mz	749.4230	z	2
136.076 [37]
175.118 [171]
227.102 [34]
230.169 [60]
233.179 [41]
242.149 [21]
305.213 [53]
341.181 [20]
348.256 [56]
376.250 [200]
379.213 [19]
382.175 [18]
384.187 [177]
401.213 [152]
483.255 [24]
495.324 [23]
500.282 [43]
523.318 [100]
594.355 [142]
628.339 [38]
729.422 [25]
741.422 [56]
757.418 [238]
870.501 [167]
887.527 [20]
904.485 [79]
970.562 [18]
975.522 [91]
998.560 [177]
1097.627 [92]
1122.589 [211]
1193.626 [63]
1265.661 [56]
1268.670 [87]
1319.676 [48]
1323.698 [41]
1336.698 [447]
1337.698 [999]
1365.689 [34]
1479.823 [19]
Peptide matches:
1. (+304.21)-AFAYLQVPER: 0.99
Formula: C64[13C]7H109N15[15N]2O18
Calculated monoisotopic mass: 1496.8312 Da
Precursor error: +0.2 ppm
Intensity explained: 56%
Protein match: Basement membrane-specific heparan sulfate proteoglycan core protein (Hspg2, Q05793)
Organism: Mus musculus
Measured neutral mass: 1496.831 Da
Residues whose order the peaks leave open: P8-E9
Matched peaks:
136.076	immonium Y
175.118	y1
227.102	internal PE
242.149	internal LQ
305.213	intact tag
348.256	a1
376.250	b1
382.175	internal FAY
384.187	y3-NH3
401.213	y3
483.255	y4-NH3
495.324	a2
500.282	y4
523.318	b2
594.355	b3
628.339	y5
729.422	a4
741.422	y6
757.418	b4
870.501	b5
904.485	y7
970.562	a6
975.522	y8
998.560	b6
1097.627	b7
1122.589	y9

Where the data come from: The origin of the sample is Mus musculus. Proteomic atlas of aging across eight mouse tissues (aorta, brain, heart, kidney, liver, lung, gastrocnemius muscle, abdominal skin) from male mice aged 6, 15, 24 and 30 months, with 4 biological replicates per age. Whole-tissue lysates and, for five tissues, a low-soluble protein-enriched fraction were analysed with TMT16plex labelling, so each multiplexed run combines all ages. The sample: strain: C57BL/6J; genotype: wild type; mixed in run: ages 6, 15, 24 and 30 months. The proteins were cleaved with trypsin. Data were collected on Orbitrap Fusion Lumos.